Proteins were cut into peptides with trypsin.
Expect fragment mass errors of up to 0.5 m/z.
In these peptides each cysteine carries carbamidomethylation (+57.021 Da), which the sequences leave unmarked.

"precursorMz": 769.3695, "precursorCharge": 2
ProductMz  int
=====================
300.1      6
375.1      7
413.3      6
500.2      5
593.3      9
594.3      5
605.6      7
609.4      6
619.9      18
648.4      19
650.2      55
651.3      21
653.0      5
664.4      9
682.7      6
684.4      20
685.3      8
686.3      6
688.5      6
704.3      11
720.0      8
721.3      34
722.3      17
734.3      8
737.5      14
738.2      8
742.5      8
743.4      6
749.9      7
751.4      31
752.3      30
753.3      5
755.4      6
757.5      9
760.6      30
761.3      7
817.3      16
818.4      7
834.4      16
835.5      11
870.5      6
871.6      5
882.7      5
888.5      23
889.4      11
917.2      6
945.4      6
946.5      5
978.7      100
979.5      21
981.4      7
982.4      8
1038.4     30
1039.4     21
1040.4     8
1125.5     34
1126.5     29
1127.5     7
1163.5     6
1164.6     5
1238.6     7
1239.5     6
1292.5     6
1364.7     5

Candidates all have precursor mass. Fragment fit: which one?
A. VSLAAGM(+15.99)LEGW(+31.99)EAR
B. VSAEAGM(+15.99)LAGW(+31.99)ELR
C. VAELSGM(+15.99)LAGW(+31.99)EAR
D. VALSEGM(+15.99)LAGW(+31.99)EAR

C (VAELSGM(+15.99)LAGW(+31.99)EAR).

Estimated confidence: probable
Fragment matches: 300.1 b3 | 375.1 y3 | 413.3 b4 | 500.2 b5 | 593.3 y4 | 619.9 y11^2+ | 650.2 y5 | 651.3 y5 isotope | 684.4 y12^2+ | 704.3 b7 | 720.0 y13^2+ | 721.3 y6 | 722.3 y6 isotope | 760.6 prec-H2O^2+ | 817.3 b8 or y7-NH3 | 834.4 y7 | 835.5 y7 isotope | 870.5 b9-H2O | 888.5 b9 | 889.4 b9 isotope | 945.4 b10 | 981.4 y8 | 1038.4 y9 | 1039.4 y9 isotope | 1125.5 y10 | 1126.5 y10 isotope | 1163.5 b11 | 1164.6 b11 isotope | 1238.6 y11 | 1239.5 y11 isotope | 1292.5 b12